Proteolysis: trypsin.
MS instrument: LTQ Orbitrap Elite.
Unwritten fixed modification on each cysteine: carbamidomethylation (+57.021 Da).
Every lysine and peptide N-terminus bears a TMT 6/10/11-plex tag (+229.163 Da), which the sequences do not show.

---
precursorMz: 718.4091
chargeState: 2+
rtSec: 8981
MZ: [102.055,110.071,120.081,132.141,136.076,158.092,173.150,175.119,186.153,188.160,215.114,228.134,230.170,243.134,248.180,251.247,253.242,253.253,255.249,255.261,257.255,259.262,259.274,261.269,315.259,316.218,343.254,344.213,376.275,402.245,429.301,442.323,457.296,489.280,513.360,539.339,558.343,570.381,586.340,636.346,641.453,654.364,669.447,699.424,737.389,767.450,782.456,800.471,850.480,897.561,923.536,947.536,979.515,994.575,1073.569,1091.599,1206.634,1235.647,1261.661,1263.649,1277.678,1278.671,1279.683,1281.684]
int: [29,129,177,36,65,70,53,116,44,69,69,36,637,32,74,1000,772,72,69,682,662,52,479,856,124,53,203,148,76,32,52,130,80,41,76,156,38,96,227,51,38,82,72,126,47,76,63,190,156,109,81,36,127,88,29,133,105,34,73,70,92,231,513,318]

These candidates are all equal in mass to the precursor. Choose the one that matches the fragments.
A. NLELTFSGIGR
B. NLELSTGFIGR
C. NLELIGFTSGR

Candidate A. b and y ions matched to peaks: 14 for A, 9 for B and 8 for C.

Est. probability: 99%
Annotated peaks:
230.17  whole tag
586.34  b3
800.47  b5
120.08  F immonium
850.48  y8
344.21  b1
1091.60  b8
979.52  y9
699.42  b4
175.12  y1
457.30  b2
158.09  y1-NH3
215.11  y2-NH3
782.46  b5-H2O
316.22  a1
429.30  a2
636.35  y6
737.39  y7
489.28  y5
558.34  a3
947.54  b6
402.25  y4
102.06  E immonium